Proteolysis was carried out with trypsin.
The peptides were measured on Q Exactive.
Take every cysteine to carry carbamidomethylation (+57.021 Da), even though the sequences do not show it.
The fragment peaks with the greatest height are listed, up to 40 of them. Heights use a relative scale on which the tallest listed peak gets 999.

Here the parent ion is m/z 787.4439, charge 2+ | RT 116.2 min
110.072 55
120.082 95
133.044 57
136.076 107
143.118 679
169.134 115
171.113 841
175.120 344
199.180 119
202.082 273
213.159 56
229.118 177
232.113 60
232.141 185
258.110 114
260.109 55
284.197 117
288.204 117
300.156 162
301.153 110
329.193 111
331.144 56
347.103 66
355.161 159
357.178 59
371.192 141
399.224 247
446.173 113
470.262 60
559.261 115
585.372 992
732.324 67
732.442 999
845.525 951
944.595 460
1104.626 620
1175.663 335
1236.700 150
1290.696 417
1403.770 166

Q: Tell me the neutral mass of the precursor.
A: 1572.873 Da, i.e. (m/z − 1.00728) × 2.

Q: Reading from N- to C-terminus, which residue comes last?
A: Residue: arginine (R).

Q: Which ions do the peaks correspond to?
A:
175.120: y(1) +R
288.204: y(2) +L
585.372: y(5) +PTV
732.442: y(6) +F
845.525: y(7) +L
944.595: y(8) +V
1104.626: y(9) +C
1175.663: y(10) +A
1290.696: y(11) +D
1403.770: y(12) +L
171.113: b(2) +AV
284.197: b(3) +L
399.224: b(4) +D
470.262: b(5) +A
143.118: a(2)
213.159: internal VL
229.118: internal LD
232.113: internal CV-CO
260.109: internal CV
300.156: internal LDA
331.144: internal ACV
347.103: internal DAC
446.173: internal DACV
120.082: imm(F)
133.044: imm(C(cam))

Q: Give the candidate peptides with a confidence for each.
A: AVLDACVLFPTVLR
Posterior probability: 0.99
Other possibilities: none